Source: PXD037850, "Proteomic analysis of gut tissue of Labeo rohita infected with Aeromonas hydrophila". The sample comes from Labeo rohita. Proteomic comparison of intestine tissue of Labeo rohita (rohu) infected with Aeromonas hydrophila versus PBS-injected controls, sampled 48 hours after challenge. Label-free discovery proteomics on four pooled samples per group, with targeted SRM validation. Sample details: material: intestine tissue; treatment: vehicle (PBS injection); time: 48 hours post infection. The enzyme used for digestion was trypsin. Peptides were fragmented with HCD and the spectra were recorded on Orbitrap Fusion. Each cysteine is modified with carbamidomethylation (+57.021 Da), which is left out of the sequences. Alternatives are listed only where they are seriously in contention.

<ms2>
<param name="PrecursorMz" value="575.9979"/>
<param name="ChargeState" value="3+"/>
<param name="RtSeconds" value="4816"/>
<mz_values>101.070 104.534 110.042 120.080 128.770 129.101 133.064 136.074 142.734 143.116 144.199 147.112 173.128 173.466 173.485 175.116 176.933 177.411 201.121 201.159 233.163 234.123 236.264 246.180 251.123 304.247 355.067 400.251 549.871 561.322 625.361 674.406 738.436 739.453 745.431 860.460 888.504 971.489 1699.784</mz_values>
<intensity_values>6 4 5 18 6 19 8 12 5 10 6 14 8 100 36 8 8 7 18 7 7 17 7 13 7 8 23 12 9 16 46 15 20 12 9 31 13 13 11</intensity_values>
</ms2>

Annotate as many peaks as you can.
  147.112 y1
  246.180 y2
  561.322 y5
  674.406 y6
  745.431 y7
  860.460 y8
  400.251 b4
  625.361 b7
  738.436 b8
  129.101 y1-H2O
  971.489 y9-NH3
  101.070 immonium Q

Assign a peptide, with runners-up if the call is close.
KAVTPAGLQDAIDSLVK 0.99

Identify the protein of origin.
Phosphoacetylglucosamine mutase (H4Q32_021874, A0ABQ8MSH9), residues 473 to 489 (shared; other genes: 1).